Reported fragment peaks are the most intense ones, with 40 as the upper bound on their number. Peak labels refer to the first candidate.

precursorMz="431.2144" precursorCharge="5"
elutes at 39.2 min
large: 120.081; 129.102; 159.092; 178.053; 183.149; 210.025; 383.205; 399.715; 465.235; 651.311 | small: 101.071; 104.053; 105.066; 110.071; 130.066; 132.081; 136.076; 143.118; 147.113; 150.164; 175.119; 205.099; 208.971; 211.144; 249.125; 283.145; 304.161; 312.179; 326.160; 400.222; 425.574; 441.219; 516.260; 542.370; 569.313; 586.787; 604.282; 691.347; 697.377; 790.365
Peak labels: 101.071 imm(Q) | 104.053 imm(M) | 110.071 imm(H) | 120.081 imm(F) | 136.076 imm(Y) | 159.092 imm(W) | 175.119 y1 | 283.145 a2 | 304.161 y2 | 399.715 y6(2+) | 441.219 y3 | 465.235 y7(2+) | 569.313 y4 | 586.787 y9(2+) | 697.377 y5
Ranking:
1. FYKENLGQGWMTQKHER	0.99
Mods: none | Precursor error: +1.7 ppm | Protein's organism: Homo sapiens | Order not fixed by the main ion series: F1-Q8, G9-W10

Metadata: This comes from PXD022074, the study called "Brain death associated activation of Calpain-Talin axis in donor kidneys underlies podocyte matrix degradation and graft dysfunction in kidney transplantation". In terms of species, the sample is from Homo sapiens. Recorded for this sample: run type: fraction series; material: kidney cortex biopsy, pooled; fraction: gel slice 15. The peptides come from proteins digested with trypsin. The data come from Q Exactive HF.